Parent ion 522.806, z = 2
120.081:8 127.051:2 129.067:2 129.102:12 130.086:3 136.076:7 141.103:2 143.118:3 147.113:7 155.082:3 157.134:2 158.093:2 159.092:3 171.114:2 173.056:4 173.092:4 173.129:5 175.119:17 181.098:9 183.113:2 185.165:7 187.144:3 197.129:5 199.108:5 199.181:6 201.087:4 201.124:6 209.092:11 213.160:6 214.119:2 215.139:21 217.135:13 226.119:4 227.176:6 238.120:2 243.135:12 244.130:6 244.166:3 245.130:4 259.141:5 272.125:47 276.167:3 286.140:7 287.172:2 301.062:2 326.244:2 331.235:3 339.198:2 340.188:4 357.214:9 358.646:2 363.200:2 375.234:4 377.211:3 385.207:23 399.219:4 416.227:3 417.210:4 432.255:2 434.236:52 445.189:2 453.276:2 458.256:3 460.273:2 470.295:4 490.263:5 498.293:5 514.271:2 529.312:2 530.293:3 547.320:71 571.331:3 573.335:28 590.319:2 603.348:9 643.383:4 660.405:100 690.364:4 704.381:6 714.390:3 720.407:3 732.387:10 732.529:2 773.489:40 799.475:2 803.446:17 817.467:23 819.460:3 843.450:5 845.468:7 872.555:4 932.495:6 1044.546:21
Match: GDVILIGTTR
How sure: 99%
Elemental formula: C45H81N13O15
Monoisotopic mass: 1043.5975 Da
Cleavages seen: 8 of 9
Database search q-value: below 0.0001
Source protein: Echinoderm microtubule-associated protein-like 1 (EML1, O00423)
Observed mass: 1043.597 Da
Residues the ladder does not order: G1-D2
Annotated peaks:
- y1 +R, 175.119
- y2 +T, 276.167
- y3 +T, 377.211
- y4 +G, 434.236
- y5 +I, 547.320
- y6 +L, 660.405
- y7 +I, 773.489
- y8 +V, 872.555
- b2 +GD, 173.056
- b3 +V, 272.125
- b4 +I, 385.207
- b5 +L, 498.293
- y1-NH3, 158.093
- y2-NH3, 259.141
- y4-H2O, 416.227
- y4-NH3, 417.210
- y5-H2O, 529.312
- y5-NH3, 530.293
- y6-NH3, 643.383
- a3, 244.130
- a4, 357.214
- a5, 470.295
- int IG-CO, 143.118
- int IG, 171.114
- int VI-CO, 185.165
- int IL-CO, 199.181
- int VI, 213.160
- int IL, 227.176
- int VIL, 326.244

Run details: Sampled organism(s): Homo sapiens. The sample: material: laser-microdissected glomeruli (FFPE kidney biopsy). Peptides were generated by digestion with trypsin.